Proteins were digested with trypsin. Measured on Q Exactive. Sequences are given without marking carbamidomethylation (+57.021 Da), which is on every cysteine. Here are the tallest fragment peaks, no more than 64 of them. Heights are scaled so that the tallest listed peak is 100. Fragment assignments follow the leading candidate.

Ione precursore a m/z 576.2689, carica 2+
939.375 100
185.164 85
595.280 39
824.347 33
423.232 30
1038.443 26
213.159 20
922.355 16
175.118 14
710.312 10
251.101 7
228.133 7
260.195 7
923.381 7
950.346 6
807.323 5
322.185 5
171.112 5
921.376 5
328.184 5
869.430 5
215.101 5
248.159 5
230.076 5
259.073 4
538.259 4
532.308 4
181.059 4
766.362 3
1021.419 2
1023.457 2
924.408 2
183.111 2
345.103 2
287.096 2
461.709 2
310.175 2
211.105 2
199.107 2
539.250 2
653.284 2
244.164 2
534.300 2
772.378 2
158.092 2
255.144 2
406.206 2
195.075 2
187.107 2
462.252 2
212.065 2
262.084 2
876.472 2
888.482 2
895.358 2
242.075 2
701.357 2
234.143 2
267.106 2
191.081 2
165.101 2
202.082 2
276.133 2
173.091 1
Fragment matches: 175.118 y1 +R; 322.185 y2 +F; 423.232 y3 +T; 538.259 y4 +D; 595.280 y5 +G; 710.312 y6 +D; 824.347 y7 +N; 939.375 y8 +D; 1038.443 y9 +V; 213.159 b2 +IV; 328.184 b3 +D; 158.092 y1-NH3; 406.206 y3-NH3; 807.323 y7-NH3; 922.355 y8-NH3; 1021.419 y9-NH3; 310.175 b3-H2O; 185.164 a2; 187.107 VD-CO internal; 202.082 DN-CO internal; 215.101 VD internal; 230.076 DN internal; 287.096 NDG internal; 345.103 DND internal
Best candidate: IVDNDGDTFR
Match confidence: firm, 99%
Other possibilities: -
PTMs: none
Calculated mass: 1150.5255 Da
Matched intensity: 78%
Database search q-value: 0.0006
Precursor neutral mass: 1150.523 Da
Stretches of unproven order: none